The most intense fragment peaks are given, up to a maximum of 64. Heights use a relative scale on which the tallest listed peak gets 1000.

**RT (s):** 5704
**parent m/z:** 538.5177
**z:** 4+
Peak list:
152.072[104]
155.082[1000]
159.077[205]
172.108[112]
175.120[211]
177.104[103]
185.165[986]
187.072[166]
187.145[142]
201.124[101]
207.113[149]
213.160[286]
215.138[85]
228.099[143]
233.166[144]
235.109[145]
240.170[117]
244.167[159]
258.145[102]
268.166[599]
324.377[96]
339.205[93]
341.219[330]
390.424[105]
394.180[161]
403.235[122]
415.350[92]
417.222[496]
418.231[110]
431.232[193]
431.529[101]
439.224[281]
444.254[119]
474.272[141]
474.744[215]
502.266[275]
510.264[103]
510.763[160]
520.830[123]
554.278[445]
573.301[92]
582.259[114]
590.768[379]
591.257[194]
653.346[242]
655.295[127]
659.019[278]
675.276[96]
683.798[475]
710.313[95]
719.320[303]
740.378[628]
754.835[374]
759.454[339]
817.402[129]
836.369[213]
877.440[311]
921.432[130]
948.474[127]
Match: unidentified
Neutral mass: 2150.042 Da

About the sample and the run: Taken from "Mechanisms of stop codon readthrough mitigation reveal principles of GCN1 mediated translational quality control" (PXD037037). Species listed for the study: Caenorhabditis elegans and Homo sapiens. Digestion of the proteins employed trypsin. How were the spectra acquired? On Q Exactive HF, using HCD.